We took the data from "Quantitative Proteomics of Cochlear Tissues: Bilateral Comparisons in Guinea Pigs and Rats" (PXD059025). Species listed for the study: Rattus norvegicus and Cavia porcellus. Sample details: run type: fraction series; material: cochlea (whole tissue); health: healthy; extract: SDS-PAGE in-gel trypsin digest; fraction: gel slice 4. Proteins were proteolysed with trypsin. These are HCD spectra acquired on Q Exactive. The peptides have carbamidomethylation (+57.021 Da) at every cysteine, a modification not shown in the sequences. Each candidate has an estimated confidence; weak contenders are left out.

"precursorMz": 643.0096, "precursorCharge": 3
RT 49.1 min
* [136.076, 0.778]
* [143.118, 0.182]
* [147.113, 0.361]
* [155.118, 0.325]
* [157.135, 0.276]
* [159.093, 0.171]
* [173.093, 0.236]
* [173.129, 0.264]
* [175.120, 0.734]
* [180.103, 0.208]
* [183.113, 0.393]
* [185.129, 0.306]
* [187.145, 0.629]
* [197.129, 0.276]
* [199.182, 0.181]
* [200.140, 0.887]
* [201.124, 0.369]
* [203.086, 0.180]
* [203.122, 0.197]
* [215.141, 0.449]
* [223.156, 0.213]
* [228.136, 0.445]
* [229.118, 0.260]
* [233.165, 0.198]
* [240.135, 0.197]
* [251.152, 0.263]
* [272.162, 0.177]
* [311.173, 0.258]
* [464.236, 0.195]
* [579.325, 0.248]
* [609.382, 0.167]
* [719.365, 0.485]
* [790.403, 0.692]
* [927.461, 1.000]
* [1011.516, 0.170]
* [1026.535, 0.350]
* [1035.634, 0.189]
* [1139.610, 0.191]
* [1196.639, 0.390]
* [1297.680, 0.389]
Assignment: NLTAMVTGLVHAWAWTR
Confidence: very high
Other contenders: none
Molecular formula: C88H135N25O22S
Backbone bonds with an ion: 9 of 16
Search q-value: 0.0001
Species: Cavia porcellus
Precursor neutral mass: 1926.007 Da
Fragment assignments: 175.120 y1, 719.365 y5, 790.403 y6, 927.461 y7, 464.236 y7++, 1026.535 y8, 1139.610 y9, 1196.639 y10, 1297.680 y11, 228.136 b2, 311.173 b3-H2O, 200.140 a2, 173.093 int. TA, 173.129 int. VT-CO, 183.113 int. VT-H2O, 187.145 int. LT-CO, 197.129 int. LT-H2O, 201.124 int. VT, 203.086 int. AM, 215.141 int. LT, 272.162 int. TGL, 159.093 imm. W